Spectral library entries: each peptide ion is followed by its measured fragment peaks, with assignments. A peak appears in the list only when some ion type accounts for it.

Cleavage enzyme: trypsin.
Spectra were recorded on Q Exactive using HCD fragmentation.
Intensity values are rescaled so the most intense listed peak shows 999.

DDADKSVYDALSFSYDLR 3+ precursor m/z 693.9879
175.119 144 y1
201.123 86 internal LS
203.066 71 a2
207.113 186 internal SF-CO
231.061 143 b2
235.107 80 internal SF
279.097 79 internal YD
288.203 740 y2
403.230 72 y3
505.207 105 b9²⁺
566.292 196 y4
653.324 635 y5
713.306 95 b7-H2O
731.315 118 b7
800.393 497 y6
869.421 75 y7-H2O
887.425 999 y7
894.375 71 b8
1009.408 229 b9
1062.432 91 b10-H2O
1080.442 326 b10
1262.553 62 b12-H2O
Confidence in the match: firm

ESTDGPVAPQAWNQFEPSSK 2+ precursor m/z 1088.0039
418.229 335 y4
472.166 54 b5-H2O
529.263 33 y5-H2O
547.273 57 y5
658.300 39 a7
668.288 94 b7-H2O
686.297 70 b7
694.339 45 y6
709.839 69 y12²⁺
729.340 37 a8
739.323 117 b8-H2O
745.360 36 y13²⁺
757.332 146 b8
822.398 45 y7
843.418 62 y15²⁺
871.926 42 y16²⁺
936.441 88 y8
1122.520 97 y9
1193.555 75 y10
1401.642 46 y12-NH3
1418.669 999 y12
1489.705 281 y13
1685.828 47 y15
Confidence in the match: firm